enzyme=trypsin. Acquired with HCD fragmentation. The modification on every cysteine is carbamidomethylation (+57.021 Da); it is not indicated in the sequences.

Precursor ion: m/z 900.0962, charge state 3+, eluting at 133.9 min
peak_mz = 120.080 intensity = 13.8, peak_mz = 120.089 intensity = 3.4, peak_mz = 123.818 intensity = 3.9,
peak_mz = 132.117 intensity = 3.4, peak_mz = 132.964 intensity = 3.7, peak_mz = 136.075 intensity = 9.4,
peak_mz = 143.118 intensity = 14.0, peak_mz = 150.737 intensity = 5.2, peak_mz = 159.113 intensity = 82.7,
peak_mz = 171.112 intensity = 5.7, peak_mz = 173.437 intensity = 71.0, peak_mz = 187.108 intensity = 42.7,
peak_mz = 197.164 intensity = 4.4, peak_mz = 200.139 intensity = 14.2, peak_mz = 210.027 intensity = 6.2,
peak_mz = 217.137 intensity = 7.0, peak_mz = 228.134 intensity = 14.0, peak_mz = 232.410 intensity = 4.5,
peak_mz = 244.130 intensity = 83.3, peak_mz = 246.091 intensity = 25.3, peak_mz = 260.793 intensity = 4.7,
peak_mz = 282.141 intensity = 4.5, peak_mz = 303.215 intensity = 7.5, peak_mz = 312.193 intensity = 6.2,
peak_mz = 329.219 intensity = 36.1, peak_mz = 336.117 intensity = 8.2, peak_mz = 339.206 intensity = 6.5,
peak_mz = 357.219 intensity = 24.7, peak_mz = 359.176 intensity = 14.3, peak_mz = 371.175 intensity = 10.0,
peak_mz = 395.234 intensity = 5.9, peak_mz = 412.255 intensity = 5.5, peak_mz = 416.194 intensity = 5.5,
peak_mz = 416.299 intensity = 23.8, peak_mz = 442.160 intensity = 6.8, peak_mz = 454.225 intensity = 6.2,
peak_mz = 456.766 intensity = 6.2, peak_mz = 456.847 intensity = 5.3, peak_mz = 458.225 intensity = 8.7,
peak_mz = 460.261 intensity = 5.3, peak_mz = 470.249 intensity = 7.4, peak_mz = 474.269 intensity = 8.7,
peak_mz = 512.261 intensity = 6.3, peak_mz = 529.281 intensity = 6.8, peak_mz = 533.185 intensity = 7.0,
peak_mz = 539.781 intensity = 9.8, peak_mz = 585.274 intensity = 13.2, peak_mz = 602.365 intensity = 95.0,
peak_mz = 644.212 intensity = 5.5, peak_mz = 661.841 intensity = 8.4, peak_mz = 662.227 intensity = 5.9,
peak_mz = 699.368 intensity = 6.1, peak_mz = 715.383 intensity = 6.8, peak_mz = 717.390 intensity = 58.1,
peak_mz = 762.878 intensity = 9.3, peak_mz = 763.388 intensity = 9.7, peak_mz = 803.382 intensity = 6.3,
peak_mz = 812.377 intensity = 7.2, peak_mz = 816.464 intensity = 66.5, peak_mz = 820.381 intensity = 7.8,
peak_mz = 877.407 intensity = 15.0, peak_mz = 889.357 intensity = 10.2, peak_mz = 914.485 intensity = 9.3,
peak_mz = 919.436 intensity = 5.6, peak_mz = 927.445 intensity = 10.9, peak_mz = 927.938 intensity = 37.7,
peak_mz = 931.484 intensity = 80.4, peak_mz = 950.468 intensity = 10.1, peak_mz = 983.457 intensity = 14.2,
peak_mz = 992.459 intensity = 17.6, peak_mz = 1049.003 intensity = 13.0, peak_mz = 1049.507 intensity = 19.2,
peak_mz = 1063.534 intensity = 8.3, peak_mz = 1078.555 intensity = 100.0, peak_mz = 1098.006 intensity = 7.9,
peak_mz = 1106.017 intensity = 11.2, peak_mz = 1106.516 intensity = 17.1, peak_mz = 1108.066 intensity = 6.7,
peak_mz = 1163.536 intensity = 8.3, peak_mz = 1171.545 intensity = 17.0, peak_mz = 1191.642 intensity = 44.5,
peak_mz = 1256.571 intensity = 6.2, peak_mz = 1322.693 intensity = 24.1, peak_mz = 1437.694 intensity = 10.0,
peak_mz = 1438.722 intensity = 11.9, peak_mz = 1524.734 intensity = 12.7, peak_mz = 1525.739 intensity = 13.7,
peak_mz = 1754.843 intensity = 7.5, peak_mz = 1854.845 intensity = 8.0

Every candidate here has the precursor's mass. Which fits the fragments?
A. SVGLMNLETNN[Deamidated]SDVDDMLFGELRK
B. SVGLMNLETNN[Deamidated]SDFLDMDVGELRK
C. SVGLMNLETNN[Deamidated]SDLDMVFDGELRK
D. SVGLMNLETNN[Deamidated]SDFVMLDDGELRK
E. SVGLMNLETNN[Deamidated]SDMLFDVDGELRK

Answer: E

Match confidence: 90%
Runners-up: SVGLMNLETN[Deamidated]NSDMLFDVDGELRK, probability 10%
Peak annotations for the first candidate: y2 at 303.215, y3 at 416.299, y5 at 602.365, y6 at 717.390, y7 at 816.464, y8 at 931.484, y9 at 1078.555, y9++ at 539.781, y10 at 1191.642, y11 at 1322.693, y11++ at 661.841, y12 at 1437.694, y13 at 1524.734, y13++ at 762.878, y14++ at 820.381, y15++ at 877.407, y16 at 1854.845, y16++ at 927.938, y17++ at 992.459, y18++ at 1049.003, y19++ at 1106.017, y20++ at 1171.545, y22++ at 1256.571, b2 at 187.108, b3 at 244.130, b4 at 357.219, b7 at 715.383, y3-NH3++ at 200.139, y6-H2O at 699.368, y16-NH3++ at 919.436, y17-H2O++ at 983.457, b4-H2O at 339.206, b5-H2O at 470.249, b6-NH3 at 585.274, b9-H2O at 927.445, a2 at 159.113, a4 at 329.219, GL-CO internal at 143.118, GL internal at 171.112, NL internal at 228.134, MN internal at 246.091, LMN internal at 359.176, NLET internal at 458.225, Imm-F at 120.080, y18++ 13C at 1049.507, y19++ 13C at 1106.516, y13 13C at 1525.739